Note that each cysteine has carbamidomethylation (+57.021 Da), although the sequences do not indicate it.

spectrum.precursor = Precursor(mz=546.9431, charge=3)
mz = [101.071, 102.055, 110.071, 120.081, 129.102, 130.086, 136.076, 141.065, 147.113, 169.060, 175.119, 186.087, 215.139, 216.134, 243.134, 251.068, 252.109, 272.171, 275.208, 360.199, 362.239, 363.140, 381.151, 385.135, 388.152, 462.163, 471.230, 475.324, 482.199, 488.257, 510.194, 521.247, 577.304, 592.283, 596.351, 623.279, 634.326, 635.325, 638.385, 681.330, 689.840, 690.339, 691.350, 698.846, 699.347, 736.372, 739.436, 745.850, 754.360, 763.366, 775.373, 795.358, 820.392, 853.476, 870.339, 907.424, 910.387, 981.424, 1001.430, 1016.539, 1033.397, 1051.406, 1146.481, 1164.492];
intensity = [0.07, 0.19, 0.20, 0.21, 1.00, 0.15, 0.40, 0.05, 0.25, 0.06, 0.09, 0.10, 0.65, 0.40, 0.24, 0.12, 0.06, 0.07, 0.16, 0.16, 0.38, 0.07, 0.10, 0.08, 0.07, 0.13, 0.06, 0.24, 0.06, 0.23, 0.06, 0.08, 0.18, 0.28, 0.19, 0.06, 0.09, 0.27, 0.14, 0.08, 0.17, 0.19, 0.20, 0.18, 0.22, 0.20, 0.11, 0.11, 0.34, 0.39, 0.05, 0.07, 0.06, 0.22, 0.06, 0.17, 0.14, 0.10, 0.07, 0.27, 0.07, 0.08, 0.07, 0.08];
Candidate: LEENHYNTYISKK
Conf.: near certain
Modified residues: none; Chemical formula: C73H111N19O24; Precursor mass error: +1.5 ppm; Bonds covered: 12 of 12; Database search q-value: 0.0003; Protein: Fibroblast growth factor 1 (FGF1, P05230); Position in protein: 104-116; Observed mass: 1637.807 Da; Stretches of unproven order: none
Fragment assignments:
- 102.055: Imm-E
- 110.071: Imm-H
- 129.102: y1-H2O
- 130.086: y1-NH3
- 136.076: Imm-Y
- 147.113: y1
- 215.139: a2
- 216.134: internal SK
- 243.134: b2
- 252.109: internal NH
- 275.208: y2
- 362.239: y3
- 363.140: internal ENH-H2O
- 381.151: internal ENH
- 475.324: y4
- 510.194: internal EENH
- 577.304: y9 2+
- 623.279: b5
- 634.326: y10 2+
- 638.385: y5
- 689.840: y11-H2O 2+
- 690.339: y11-NH3 2+
- 698.846: y11 2+
- 699.347: y11 2+ iso1
- 739.436: y6
- 754.360: y12-H2O 2+
- 763.366: y12 2+
- 853.476: y7
- 1001.430: b8
- 1016.539: y8
- 1146.481: b9-H2O
- 1164.492: b9

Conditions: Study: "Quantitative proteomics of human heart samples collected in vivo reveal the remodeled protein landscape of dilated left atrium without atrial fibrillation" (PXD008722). Sampled organism(s): Homo sapiens. Sample details: material: right atrium biopsy; clinical group: mitral valve regurgitation; fraction: 7. Digestion enzyme: trypsin. Spectra were acquired by HCD fragmentation; the instrument was Q Exactive.